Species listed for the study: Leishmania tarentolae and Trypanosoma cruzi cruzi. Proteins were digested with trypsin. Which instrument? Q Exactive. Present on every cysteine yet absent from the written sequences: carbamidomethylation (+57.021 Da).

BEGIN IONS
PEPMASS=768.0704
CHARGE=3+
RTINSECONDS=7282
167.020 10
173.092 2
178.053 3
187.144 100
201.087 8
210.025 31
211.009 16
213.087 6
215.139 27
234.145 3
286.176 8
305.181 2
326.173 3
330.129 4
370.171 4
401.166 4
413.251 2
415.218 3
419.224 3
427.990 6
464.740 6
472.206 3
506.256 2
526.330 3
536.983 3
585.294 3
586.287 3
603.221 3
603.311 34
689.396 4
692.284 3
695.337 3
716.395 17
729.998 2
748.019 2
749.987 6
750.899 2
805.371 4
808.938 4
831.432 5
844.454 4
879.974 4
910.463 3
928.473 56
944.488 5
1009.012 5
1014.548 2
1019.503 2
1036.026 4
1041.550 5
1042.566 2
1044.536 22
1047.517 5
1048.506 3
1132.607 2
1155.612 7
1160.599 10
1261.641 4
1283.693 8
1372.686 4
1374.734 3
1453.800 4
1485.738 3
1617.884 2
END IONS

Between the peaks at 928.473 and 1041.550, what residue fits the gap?
The step is 113.077; leucine or isoleucine (L/I) has residue mass 113.084 and matches it.

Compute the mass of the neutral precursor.
Mass (neutral) 2301.189 Da, computed as (m/z − 1.00728) × 3.

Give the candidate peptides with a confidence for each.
{"TIAEEAAYGIKNIPDLPSNASK": "high, 99%"}

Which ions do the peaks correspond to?
173.09,AE-CO internal
187.14,a2
201.09,AE internal
213.09,PD internal
215.14,b2
234.15,y2
286.18,b3
305.18,y3
326.17,IPD internal
330.13,AEE internal
370.17,PSNA internal
401.17,AEEA internal
413.25,GIKN internal
415.22,b4
419.22,y4
464.74,y9++
506.26,y5
585.29,y6-H2O
586.29,y6-NH3
603.31,y6
716.40,y7
808.94,y15++
844.45,y16++
879.97,y17++
910.46,y9-H2O
928.47,y9
944.49,y18++
1009.01,y19++
1019.50,b10
1036.03,y20-NH3++
1041.55,y10
1044.54,y20++
1155.61,y11
1261.64,b12
1283.69,y12
1374.73,b13
1453.80,y14

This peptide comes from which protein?
LysM domain-containing protein (C4B63_188g53, A0A2V2UPC4, Trypanosoma cruzi), residues 685 to 706; it is shared, with other genes numbering 1.